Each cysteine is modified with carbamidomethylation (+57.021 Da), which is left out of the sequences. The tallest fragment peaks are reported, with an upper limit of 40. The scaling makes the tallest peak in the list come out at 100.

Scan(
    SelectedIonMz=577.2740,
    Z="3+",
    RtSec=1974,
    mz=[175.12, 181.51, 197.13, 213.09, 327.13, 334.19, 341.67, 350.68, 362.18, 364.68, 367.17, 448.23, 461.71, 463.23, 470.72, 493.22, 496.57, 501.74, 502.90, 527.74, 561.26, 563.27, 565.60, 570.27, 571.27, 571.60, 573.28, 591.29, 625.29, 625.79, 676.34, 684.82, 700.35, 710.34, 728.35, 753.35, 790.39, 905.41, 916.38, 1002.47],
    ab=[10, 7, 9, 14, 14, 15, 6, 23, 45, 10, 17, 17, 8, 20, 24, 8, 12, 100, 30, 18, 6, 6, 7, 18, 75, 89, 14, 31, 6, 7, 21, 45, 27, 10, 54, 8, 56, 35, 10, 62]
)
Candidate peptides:
1. (-17.03)-QIHTQHPDNVECLR	99%
Modifications: cyclisation to pyroglutamate on the N-terminus
Chemical formula: C72H112N24O24S
Calculated monoisotopic mass: 1728.8002 Da
Bond coverage: 10 of 13
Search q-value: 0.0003
Residues whose order the peaks leave open: Q1-I2, V10-E11, C12-L13
Annotation: 175.12: y1, 197.13: a2, 213.09: int. PD, 327.13: int. PDN, 334.19: a3, 362.18: b3, 364.68: b6++, 367.17: int. HTQ, 448.23: y3, 461.71: b8-H2O++, 463.23: b4, 470.72: b8++, 493.22: y8-NH3++, 501.74: y8++, 527.74: b9++, 561.26: y9-H2O++, 570.27: y9++, 571.27: p-H2O+++, 571.60: p-NH3+++, 573.28: b5-H2O, 591.29: b5, 625.29: y10-H2O++, 625.79: y10-NH3++, 676.34: y5, 684.82: y11++, 700.35: a6, 710.34: b6-H2O, 728.35: b6, 753.35: y12++, 790.39: y6, 905.41: y7, 1002.47: y8

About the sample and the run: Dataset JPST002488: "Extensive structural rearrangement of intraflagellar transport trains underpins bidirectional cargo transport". Organism of origin: Chlamydomonas reinhardtii. Experimental condition: strain: CC-4422 (dhc1b-3, mt+); genotype: dhc1b-3 temperature-sensitive dynein-2 heavy chain mutant; material: cilia; treatment: 34 °C for 10 hours, in situ DSSO cross-linking; medium: Tris-acetate-phosphate (TAP); extract: DSSO cross-linked peptides, size exclusion chromatography fraction; fraction: SEC B12. Digestion: trypsin. These spectra were measured on Orbitrap Eclipse.